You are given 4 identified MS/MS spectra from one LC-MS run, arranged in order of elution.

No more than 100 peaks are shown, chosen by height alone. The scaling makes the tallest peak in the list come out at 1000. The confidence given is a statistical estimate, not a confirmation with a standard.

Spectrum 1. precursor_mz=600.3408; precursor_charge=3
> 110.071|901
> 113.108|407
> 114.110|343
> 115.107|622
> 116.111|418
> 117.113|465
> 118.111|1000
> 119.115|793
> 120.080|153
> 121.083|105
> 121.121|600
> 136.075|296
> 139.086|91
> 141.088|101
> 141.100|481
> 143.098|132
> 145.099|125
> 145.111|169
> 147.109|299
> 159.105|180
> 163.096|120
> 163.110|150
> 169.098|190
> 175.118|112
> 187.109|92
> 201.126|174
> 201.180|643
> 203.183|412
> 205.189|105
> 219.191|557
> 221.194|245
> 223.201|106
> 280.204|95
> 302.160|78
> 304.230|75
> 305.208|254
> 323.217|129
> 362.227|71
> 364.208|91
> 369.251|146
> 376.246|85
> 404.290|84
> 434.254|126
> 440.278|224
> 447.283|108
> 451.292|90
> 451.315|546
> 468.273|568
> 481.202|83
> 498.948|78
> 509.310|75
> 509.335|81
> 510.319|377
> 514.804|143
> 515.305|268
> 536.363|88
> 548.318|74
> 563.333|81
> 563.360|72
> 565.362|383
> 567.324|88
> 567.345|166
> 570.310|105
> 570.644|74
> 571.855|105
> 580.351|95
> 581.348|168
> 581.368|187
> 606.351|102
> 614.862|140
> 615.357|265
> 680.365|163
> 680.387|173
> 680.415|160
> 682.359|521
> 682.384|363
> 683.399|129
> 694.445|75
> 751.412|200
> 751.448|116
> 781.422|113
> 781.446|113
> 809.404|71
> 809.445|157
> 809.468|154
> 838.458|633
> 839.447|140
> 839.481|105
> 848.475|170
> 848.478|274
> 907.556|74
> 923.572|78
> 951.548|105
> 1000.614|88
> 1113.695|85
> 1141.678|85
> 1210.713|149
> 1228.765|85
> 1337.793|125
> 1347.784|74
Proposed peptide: (itraq8)-YVN(deam)VGIPAN(deam)NK(itraq8) 98%
Error: -4.5 ppm
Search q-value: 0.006
Stretches of unproven order: none
Peaks accounted for: 451.315 = y(1) | 565.362 = y(2) | 680.387 = y(3) | 751.412 = y(4) | 848.478 = y(5) | 468.273 = b(1) | 567.345 = b(2) | 682.359 = b(3) | 781.446 = b(4) | 838.458 = b(5) | 951.548 = b(6) | 440.278 = a(1) | 136.075 = Imm-Y | 113.108 = tag reporter | 114.110 = tag reporter | 115.107 = tag reporter | 116.111 = tag reporter | 117.113 = tag reporter | 118.111 = tag reporter | 119.115 = tag reporter | 121.121 = tag reporter

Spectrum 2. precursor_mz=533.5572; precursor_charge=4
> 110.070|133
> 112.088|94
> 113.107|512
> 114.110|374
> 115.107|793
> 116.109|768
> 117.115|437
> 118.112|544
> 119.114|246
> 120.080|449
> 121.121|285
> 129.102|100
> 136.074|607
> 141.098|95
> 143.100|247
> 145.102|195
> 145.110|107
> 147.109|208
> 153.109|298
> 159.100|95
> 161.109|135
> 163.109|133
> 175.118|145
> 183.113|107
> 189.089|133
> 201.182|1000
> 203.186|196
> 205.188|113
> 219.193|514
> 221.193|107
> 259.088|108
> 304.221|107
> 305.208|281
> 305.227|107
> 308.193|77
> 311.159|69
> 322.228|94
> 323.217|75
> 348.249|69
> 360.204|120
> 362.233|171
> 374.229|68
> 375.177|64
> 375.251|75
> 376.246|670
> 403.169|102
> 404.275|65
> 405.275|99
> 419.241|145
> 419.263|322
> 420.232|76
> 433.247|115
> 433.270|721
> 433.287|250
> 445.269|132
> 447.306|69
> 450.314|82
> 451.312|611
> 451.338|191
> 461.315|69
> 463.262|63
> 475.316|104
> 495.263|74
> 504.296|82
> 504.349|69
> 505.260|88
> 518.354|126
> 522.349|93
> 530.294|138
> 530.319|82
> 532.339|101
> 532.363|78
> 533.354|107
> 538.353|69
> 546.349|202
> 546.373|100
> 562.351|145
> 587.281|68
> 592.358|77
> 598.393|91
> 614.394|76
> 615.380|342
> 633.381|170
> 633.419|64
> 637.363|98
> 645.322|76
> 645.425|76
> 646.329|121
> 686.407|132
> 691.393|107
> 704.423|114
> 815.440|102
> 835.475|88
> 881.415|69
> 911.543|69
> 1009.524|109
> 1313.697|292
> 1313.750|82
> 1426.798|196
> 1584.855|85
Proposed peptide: (itraq8)-AGLSALMDRPSIYK(itraq8) via the M+1 peak 99%
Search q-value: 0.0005
Stretches of unproven order: M7-R9, P10-Y13
Peaks accounted for: 451.312 = y(1) | 911.543 = y(5) | 1313.697 = y(8) | 1426.798 = y(9) | 1584.855 = y(11) | 376.246 = b(1) | 433.270 = b(2) | 546.349 = b(3) | 633.381 = b(4) | 704.423 = b(5) | 615.380 = b(4)-18 | 686.407 = b(5)-18 | 348.249 = a(1) | 405.275 = a(2) | 518.354 = a(3) | 403.169 = int MDR | 136.074 = Imm-Y | 305.208 = tag ion | 113.107 = tag reporter | 114.110 = tag reporter | 115.107 = tag reporter | 116.109 = tag reporter | 117.115 = tag reporter | 118.112 = tag reporter | 119.114 = tag reporter | 121.121 = tag reporter

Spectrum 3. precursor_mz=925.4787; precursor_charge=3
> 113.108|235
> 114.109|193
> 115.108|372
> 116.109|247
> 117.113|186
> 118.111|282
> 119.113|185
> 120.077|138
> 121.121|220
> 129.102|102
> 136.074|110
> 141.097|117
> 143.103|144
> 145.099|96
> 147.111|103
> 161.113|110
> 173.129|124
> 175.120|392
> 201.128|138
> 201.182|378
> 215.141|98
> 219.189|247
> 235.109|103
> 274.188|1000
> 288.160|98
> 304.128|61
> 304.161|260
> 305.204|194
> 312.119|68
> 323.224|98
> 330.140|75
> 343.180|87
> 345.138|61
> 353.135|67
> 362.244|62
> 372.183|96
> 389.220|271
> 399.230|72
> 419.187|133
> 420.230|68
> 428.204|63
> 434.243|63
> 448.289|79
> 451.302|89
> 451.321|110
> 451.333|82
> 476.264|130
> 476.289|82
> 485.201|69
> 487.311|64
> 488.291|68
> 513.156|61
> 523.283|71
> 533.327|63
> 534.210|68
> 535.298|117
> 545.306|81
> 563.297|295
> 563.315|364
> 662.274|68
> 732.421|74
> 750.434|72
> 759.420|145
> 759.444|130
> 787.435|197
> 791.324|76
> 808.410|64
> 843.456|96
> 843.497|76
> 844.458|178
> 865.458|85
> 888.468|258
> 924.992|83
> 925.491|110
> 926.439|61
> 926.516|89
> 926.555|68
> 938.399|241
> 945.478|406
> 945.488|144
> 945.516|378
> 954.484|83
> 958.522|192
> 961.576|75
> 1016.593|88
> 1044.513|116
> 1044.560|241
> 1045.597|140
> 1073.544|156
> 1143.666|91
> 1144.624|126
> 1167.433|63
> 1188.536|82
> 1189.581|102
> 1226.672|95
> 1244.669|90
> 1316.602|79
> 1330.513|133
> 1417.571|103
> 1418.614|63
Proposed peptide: (itraq8)-GNSPVEGVVTLTQDDNGPTTVN(deam)VR 99%
Error: +3.8 ppm
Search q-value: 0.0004
Stretches of unproven order: G1-S3, P4-V5, V9-T10, L11-T12, D15-N16, P18-T20
Peaks accounted for: 175.120 = y(1) | 274.188 = y(2) | 389.220 = y(3) | 488.291 = y(4) | 787.435 = y(7) | 844.458 = y(8) | 1073.544 = y(10) | 1188.536 = y(11) | 1316.602 = y(12) | 563.315 = b(3) | 759.420 = b(5) | 888.468 = b(6) | 945.488 = b(7) | 1044.560 = b(8) | 1244.669 = b(10) | 372.183 = y(3)-17 | 545.306 = b(3)-18 | 1226.672 = b(10)-18 | 448.289 = a(2) | 345.138 = int TQD | 113.108 = tag reporter | 114.109 = tag reporter | 115.108 = tag reporter | 116.109 = tag reporter | 117.113 = tag reporter | 118.111 = tag reporter | 119.113 = tag reporter | 121.121 = tag reporter

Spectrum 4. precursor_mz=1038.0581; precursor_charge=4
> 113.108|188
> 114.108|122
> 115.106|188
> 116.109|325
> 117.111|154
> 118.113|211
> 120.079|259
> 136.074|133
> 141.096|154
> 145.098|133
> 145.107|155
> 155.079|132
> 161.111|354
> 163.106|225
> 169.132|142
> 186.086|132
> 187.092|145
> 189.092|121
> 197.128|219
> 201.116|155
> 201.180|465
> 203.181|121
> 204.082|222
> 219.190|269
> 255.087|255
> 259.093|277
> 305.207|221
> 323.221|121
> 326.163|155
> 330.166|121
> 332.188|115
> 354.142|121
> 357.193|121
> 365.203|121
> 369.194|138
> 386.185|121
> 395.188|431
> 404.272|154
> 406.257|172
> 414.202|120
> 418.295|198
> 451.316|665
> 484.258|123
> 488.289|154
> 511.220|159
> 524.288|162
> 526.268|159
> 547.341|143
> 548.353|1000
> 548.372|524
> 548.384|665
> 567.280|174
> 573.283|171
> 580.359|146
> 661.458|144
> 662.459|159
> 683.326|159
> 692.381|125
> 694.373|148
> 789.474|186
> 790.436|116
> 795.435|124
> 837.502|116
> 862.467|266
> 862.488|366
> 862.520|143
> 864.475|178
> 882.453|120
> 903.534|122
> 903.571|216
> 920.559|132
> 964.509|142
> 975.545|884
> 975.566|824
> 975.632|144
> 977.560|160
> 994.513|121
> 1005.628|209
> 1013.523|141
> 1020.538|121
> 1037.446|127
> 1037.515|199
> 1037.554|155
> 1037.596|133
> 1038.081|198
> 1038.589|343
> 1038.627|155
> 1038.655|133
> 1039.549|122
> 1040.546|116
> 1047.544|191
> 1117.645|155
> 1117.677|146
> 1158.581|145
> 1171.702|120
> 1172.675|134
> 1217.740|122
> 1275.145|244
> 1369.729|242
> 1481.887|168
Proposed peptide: (itraq8)-LELSDIPVESLVPEPLRDC(cam)ASAQEFMQQLPK(itraq8) via the M+1 peak 85% / something else 15%
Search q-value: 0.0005
Stretches of unproven order: L3-D5, P7-V8, E9-V12, P13-Q28
Peaks accounted for: 451.316 = y(1) | 548.372 = y(2) | 661.458 = y(3) | 1275.145 = y(19)^2+ | 418.295 = b(1) | 547.341 = b(2) | 862.488 = b(5) | 975.566 = b(6) | 1171.702 = b(8) | 1369.729 = b(10)-18 | 113.108 = tag reporter | 114.108 = tag reporter | 115.106 = tag reporter | 116.109 = tag reporter | 117.111 = tag reporter | 118.113 = tag reporter | 662.459 = y(3) isotope

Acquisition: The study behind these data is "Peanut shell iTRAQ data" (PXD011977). Species: Arachis hypogaea. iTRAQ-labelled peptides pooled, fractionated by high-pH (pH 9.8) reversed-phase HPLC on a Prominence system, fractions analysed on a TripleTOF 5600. Sample details: run type: fraction series; material: shell; extract: high-pH reversed-phase peptide fraction; itraq channels: mixed treatment conditions. Proteolysis was carried out with trypsin. Instrument used: TripleTOF 5600.